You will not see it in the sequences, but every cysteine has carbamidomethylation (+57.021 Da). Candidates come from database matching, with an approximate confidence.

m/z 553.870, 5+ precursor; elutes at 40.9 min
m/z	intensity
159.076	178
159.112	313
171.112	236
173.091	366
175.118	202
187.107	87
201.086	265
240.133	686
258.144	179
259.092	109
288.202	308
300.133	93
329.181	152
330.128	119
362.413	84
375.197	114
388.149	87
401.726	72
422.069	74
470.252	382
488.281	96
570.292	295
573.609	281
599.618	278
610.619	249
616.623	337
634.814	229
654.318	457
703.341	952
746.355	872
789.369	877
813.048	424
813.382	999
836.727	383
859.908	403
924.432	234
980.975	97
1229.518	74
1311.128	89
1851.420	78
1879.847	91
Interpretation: ASVAAEEFLEHANQEAEHADKLAER (firm)
Mods: none; Elemental formula: C117H181N35O43; Calculated mass: 2764.3052 Da; Explained intensity: 87%; Cleavages seen: 16 of 24; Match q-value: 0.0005
Fragment annotation:
159.08  b2
159.11  internal SV-CO
171.11  internal VA
173.09  internal AE-CO
175.12  y1
187.11  internal SV
201.09  internal AE
240.13  b3-H2O
258.14  b3
259.09  internal EE
329.18  b4
330.13  internal AEE
375.20  y3
401.73  y7^2
470.25  y8^2
488.28  y4
570.29  y10^2
573.61  y15^3
616.62  y16^3
634.81  y11^2
654.32  y17^3
703.34  y18^3
746.36  y19^3
789.37  y20^3
813.05  y21^3
813.38  y21^3 isotope
836.73  y22^3
859.91  y15^2
924.43  y16^2
980.98  y17^2

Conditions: Enzyme used for proteolysis: trypsin. Which instrument and fragmentation? Orbitrap Fusion Lumos and HCD.